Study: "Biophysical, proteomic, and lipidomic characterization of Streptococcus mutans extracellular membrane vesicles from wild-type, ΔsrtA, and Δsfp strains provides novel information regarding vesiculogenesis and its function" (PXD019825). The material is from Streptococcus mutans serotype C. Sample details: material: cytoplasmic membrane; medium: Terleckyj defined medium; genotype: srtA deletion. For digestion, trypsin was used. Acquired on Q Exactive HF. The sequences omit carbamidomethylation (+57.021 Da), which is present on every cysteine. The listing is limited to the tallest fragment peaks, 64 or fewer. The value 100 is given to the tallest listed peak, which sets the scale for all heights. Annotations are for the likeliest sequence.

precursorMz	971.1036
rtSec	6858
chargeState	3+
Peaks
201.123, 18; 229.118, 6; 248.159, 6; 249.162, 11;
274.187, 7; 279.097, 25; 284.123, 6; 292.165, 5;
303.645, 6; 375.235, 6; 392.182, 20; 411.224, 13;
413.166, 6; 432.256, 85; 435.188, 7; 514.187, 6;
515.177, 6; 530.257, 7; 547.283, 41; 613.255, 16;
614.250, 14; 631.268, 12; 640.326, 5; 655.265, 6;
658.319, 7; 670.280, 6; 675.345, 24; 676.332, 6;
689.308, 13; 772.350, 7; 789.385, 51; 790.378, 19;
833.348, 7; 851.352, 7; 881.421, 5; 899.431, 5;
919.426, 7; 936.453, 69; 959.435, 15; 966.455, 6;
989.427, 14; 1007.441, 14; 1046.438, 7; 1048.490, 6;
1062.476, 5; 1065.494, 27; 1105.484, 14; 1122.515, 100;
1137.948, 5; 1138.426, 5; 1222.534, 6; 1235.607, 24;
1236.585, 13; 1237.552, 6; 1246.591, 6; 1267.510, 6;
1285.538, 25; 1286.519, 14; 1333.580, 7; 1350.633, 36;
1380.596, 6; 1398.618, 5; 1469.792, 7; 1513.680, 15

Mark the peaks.
y2 +VR at 274.187; y3 +T at 375.235; y4 +G at 432.256; y5 +N[+0.9840] at 547.283; y6 +Q at 675.345; y7 +N at 789.385; y8 +F at 936.453; y9 +E at 1065.494; y10 +G at 1122.515; y11 +L at 1235.607; y12 +D at 1350.633; y13 +Y at 1513.680; b7 at 631.268; b9 +GY at 851.352; b11 +GV at 1007.441; b13 +YD at 1285.538; b14 +L at 1398.618; y5-NH3 at 530.257; y6-NH3 at 658.319; y8-NH3 at 919.426; y10-NH3 at 1105.484; b6-H2O at 514.187; b6-NH3 at 515.177; b7-H2O at 613.255; b8-H2O at 670.280; b9-H2O at 833.348; b11-H2O at 989.427; b14-H2O at 1380.596; int. TV at 201.123; int. DL at 229.118; int. YD at 279.097; int. YDL at 392.182; int. DVGY at 435.188

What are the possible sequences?
GTGSNDVGYGVYDLYDLGEFNQN[+0.9840]GTVR (0.99)

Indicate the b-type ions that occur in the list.
b7, b9, b11, b13 and b14.

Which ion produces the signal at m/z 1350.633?
m/z 1350.633 is identified as y12, representing the last 12 residues (DLGEFNQNGTVR), charge 1+.

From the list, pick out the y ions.
y2, y3, y4, y5, y6, y7, y8, y9, y10, y11, y12 and y13.

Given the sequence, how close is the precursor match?
Calculation gives m/z 971.1054, hence an error of -1.9 ppm.